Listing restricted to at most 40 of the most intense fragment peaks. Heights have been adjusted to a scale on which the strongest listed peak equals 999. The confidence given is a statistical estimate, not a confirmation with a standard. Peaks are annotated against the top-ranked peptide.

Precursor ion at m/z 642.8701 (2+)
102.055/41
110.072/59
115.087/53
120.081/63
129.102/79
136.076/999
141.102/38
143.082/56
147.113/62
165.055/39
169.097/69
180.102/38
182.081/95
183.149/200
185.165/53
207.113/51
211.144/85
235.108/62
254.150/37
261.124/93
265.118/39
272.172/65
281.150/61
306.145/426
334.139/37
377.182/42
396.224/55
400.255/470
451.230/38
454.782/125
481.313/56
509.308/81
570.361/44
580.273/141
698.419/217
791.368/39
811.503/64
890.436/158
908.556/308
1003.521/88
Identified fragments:
147.11: y1
400.26: y4
570.36: y6
698.42: y8
811.50: y9
908.56: y10
454.78: y10^2
143.08: b2
306.15: b3
377.18: b4
129.10: y1-18
115.09: a2
141.10: int. AP-28
169.10: int. AP
183.15: int. PI-28
207.11: int. AY-28
211.14: int. PI
235.11: int. AY
254.15: int. PGV
396.22: int. PIGAG
509.31: int. PIGAGI
136.08: imm. Y
ID: AAYAPIGAGIPGVK
Match confidence: very strong
Also possible: nothing close
Elemental formula: C60H97N15O16
Backbone bonds with an ion: 8 of 13
Protein: Adenylosuccinate synthetase (purA, L7VQU9)
Taxon: Thermoclostridium stercorarium
Termini: one end was not made by the enzyme

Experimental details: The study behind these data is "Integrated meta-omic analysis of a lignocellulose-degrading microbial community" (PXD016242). Experimental condition: organism: SEM1b microbial consortium (Ruminiclostridium thermocellum, Coprothermobacter proteolyticus, Methanothermobacter thermautotrophicus and others); material: cells from culture; medium: spruce cellulose medium; time: 38 h. Proteolysis was carried out with trypsin. For these measurements the instrument was Q Exactive and fragmentation was done by HCD.